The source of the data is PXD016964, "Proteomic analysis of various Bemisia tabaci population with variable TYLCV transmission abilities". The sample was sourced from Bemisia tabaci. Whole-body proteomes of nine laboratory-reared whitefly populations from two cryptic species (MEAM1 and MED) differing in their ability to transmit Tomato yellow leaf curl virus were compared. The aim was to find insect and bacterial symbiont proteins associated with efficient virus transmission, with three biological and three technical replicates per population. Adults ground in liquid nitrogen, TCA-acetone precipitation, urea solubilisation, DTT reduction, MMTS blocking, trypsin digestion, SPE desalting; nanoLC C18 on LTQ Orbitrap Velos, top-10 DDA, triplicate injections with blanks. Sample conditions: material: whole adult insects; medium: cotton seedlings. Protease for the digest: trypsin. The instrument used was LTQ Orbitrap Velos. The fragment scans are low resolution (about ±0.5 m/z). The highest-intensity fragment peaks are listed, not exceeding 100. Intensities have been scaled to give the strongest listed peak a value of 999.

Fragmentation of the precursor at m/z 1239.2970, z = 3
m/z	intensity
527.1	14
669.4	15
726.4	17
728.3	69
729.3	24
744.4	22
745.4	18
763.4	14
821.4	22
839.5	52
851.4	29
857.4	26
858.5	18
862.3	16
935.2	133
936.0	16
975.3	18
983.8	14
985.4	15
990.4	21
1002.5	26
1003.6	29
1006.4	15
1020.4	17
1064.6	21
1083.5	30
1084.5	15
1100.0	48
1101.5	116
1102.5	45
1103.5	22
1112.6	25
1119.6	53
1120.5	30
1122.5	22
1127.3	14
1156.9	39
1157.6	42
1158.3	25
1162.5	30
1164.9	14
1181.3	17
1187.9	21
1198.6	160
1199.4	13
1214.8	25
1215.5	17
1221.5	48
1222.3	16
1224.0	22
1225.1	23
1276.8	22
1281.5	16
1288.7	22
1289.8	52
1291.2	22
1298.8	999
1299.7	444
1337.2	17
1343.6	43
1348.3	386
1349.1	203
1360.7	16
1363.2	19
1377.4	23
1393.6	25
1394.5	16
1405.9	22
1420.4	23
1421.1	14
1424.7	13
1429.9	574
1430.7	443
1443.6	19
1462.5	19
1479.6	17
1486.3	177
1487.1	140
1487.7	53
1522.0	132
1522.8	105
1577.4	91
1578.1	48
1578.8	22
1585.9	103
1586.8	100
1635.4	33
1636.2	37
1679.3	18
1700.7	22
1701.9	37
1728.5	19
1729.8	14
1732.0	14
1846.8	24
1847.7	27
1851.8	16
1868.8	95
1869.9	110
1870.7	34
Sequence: GSITSVQAIYVPADDLTDPAPATTFAHLDATTVLSR via the M+1 peak 85% or other 15%
Chemical formula: C164H260N42O56
Calculated monoisotopic mass: 3713.8788 Da
Explained intensity: 52%
Bonds covered: 9 of 35
Neutral mass: 3714.869 Da (M+1 peak)
Order taken from the database: G1-S5, V6-Q7, P12-A13, D14-D18, P19-A26, H27-R36
Matched peaks: b8+ = 744.4; b9-H2O+ = 839.5; b9+ = 857.4; b9+ iso1 = 858.5; y18++ = 935.2; b10-H2O+ = 1002.5; b10-NH3+ = 1003.6; b11-H2O+ = 1101.5; y10+ = 1112.6; b11+ = 1119.6; b11+ iso1 = 1120.5; b12-H2O+ = 1198.6; b12-H2O+ iso1 = 1199.4; y23++ = 1214.8; y25++ = 1298.8; y26++ = 1348.3; y27++ = 1429.9; y28++ = 1486.3; y29++ = 1522.0; y30++ or y15-H2O+ = 1585.9; y31++ = 1635.4; b18+ = 1846.8; b18+ iso1 = 1847.7; y18+ = 1868.8; y18+ iso1 = 1869.9